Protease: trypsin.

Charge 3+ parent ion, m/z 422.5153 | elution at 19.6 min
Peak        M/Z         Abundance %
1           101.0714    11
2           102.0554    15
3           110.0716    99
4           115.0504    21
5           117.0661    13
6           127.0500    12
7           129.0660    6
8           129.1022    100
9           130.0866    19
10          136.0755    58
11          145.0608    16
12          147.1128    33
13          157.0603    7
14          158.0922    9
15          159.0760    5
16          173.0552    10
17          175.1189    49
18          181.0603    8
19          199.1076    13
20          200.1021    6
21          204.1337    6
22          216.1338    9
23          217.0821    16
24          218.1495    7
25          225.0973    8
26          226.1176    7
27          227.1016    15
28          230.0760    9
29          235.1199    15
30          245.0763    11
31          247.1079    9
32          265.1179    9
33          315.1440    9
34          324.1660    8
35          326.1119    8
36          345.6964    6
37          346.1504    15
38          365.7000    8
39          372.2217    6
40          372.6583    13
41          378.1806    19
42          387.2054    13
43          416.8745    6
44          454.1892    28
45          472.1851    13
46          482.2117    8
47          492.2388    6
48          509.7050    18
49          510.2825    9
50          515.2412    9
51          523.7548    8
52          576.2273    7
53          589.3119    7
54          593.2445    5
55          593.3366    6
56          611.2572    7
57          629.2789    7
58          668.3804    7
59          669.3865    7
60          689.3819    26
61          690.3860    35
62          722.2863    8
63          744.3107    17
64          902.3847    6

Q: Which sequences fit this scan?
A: {"HPEYQERC[+47.9847]R": "90%"}

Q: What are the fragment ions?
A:
- 175.1189: y1+
- 326.1119: y2+
- 482.2117: y3+
- 611.2572: y4+
- 902.3847: y6+
- 235.1199: b2+
- 158.0922: y1-NH3+
- 593.2445: y4-H2O+
- 722.2863: y5-NH3+
- 346.1504: b3-H2O+
- 101.0714: imm Q
- 102.0554: imm E
- 110.0716: imm H
- 136.0755: imm Y

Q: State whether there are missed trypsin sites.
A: Cleavage did not occur after R7; the total is 1.